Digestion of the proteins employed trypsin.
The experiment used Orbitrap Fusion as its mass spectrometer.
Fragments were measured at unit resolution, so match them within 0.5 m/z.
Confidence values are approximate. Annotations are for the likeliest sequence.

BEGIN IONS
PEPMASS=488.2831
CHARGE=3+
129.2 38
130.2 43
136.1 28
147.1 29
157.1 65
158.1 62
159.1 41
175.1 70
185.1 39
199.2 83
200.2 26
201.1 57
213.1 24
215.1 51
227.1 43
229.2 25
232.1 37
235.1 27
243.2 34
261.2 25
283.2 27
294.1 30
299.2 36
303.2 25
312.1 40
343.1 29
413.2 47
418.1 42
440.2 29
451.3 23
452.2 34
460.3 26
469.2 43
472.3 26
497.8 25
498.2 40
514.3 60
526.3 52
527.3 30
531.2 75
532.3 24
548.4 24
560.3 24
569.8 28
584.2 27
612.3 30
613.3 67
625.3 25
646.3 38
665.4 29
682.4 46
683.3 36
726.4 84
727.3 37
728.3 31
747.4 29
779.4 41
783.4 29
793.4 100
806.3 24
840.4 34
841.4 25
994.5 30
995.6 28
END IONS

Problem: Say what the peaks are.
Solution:
y1	175.1
y2	312.1
y3	413.2
y5	625.3
y6	682.4
y7	783.4
y8	840.4
y10	994.5
y10++	498.2
b2	227.1
b4++	235.1
y1-H2O	157.1
y2-H2O	294.1
y6-NH3	665.4
b4-H2O	451.3
a2	199.2
b10-H2O++ or y9-H2O++	460.3
y4 or b5	526.3

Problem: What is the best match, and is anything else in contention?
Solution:
* ILEIGPGTGVLTHR | 0.99

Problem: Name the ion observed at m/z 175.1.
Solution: m/z 175.1 is due to y1, that is, the last residue (R), charge 1+.

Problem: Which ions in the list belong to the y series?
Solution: y1, y2, y3, y5, y6, y7, y8 and y10.

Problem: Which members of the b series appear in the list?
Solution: b2 and b4.

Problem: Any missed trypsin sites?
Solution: Zero missed sites.